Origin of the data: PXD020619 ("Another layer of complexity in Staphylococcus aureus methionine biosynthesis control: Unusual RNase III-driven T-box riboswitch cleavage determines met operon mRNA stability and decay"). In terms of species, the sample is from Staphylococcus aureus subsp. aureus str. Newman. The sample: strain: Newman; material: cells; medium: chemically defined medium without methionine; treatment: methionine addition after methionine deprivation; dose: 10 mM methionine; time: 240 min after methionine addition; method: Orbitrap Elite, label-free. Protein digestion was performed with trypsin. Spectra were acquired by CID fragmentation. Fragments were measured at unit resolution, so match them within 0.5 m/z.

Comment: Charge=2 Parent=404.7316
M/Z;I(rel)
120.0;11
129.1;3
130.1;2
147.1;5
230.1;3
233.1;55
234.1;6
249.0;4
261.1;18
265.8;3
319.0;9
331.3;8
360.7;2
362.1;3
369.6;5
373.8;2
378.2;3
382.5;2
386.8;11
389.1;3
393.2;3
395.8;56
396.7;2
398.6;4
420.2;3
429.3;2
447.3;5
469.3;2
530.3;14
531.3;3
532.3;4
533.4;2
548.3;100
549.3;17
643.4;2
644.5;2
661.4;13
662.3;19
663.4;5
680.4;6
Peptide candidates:
1. FLTKGDK, high, 99%
Modifications: none | Chemical formula: C37H61N9O11 | Matched intensity: 79% | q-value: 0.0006 | Observed mass: 807.449 Da | Order taken from the database: G5-D6
Fragment ions: [(147.1, "y1 +K"), (319.0, "y3 +GD"), (447.3, "y4 +K"), (548.3, "y5 +T"), (661.4, "y6 +L"), (331.3, "y6++"), (261.1, "b2 +FL"), (362.1, "b3 +T"), (662.3, "b6 +KGD"), (129.1, "y1-H2O"), (429.3, "y4-H2O"), (643.4, "y6-H2O"), (233.1, "a2"), (530.3, "b5-NH3 or y5-H2O"), (395.8, "prec-H2O++"), (549.3, "y5 isotope"), (663.4, "b6 isotope")]